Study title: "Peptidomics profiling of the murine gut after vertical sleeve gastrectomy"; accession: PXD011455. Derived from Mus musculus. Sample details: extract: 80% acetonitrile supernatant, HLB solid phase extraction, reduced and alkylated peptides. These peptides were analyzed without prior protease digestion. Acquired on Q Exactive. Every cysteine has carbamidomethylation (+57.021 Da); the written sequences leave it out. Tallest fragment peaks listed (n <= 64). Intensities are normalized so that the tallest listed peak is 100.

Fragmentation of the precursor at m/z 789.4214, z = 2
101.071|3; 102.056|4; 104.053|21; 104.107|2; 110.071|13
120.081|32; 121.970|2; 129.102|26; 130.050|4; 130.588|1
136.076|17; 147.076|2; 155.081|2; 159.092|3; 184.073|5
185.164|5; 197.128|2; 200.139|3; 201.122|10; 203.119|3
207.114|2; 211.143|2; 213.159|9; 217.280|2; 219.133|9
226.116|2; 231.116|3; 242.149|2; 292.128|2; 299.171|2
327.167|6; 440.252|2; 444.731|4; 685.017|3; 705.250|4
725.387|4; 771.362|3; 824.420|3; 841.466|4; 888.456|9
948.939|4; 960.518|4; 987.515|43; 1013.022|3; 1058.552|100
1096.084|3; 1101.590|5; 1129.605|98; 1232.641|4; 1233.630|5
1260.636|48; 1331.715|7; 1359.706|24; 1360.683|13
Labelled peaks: 219.133 y2 +LS; 327.167 b4; 440.252 b5 +I; 725.387 b7 +ER; 888.456 b8 +Y; 444.731 b8++; 987.515 b9 +V; 1058.552 b10 +A; 1129.605 b11 +A; 1260.636 b12 +M; 1359.706 b13 +V; 201.122 y2-H2O; 299.171 a4; 1232.641 a12; 1331.715 a13; 185.164 internal VL-CO; 203.119 internal MV-CO; 213.159 internal VL; 231.116 internal MV; 242.149 internal VAA; 102.056 imm E; 104.053 imm M; 136.076 imm Y
Call: [Acetyl]-GGGLIERYVAAMVLS [99%]
Calculated monoisotopic mass: 1576.8283 Da
Mass error: -0.0 ppm
Share of listed intensity explained: 73%
Bond coverage: 9 of 14
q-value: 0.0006
Taxon: Mus musculus
Neutral mass: 1576.828 Da